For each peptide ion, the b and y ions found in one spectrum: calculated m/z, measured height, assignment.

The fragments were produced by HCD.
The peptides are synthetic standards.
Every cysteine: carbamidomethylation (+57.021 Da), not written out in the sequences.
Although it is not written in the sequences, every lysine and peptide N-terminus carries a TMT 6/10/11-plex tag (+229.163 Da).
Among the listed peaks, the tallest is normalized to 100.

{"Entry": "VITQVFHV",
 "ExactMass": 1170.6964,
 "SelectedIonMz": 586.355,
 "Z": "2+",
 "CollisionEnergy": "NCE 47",
 "peak_list": [[255.145, 60, "y(2)+"], [329.239, 90, "b(1)+"], [402.214, 3, "y(3)+"], [442.323, 70, "b(2)+"], [543.370, 67, "b(3)+"], [671.429, 100, "b(4)+"], [770.497, 21, "b(5)+"], [917.566, 1, "b(6)+"]]}

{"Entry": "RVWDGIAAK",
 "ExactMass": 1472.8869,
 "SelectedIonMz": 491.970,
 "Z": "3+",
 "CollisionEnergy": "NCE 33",
 "peak_list": [[376.276, 24, "y(1)+"], [393.727, 100, "b(4)++"], [422.237, 24, "b(5)++"], [447.313, 35, "y(2)+"], [478.779, 18, "b(6)++"], [514.298, 18, "b(7)++"], [518.350, 59, "y(3)+"], [549.817, 6, "b(8)++"], [688.456, 35, "y(5)+"]]}

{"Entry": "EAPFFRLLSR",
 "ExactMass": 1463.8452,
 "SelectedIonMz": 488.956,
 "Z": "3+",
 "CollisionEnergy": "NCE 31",
 "peak_list": [[175.119, 43, "y(1)+"], [262.151, 17, "y(2)+"], [322.714, 3, "y(5)++"], [359.213, 22, "b(1)+"], [375.235, 27, "y(3)+"], [396.248, 7, "y(6)++"], [430.250, 100, "b(2)+"], [488.319, 46, "y(4)+"], [518.309, 12, "y(8)++"], [527.303, 7, "b(3)+"], [545.816, 18, "b(7)++"], [553.827, 58, "y(9)++"], [602.358, 31, "b(8)++"], [645.874, 45, "b(9)++"], [674.371, 68, "b(4)+"], [821.440, 8, "b(5)+"], [1090.625, 2, "b(7)+"]]}

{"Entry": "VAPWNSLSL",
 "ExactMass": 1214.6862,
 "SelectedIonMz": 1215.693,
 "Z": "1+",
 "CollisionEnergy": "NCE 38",
 "peak_list": [[219.134, 2, "y(2)+"], [329.239, 92, "b(1)+"], [400.276, 100, "b(2)+"], [497.328, 10, "b(3)+"], [683.408, 8, "b(4)+"], [797.451, 16, "b(5)+"], [816.425, 2, "y(7)+"], [884.483, 12, "b(6)+"], [997.567, 3, "b(7)+"], [1084.599, 2, "b(8)+"]]}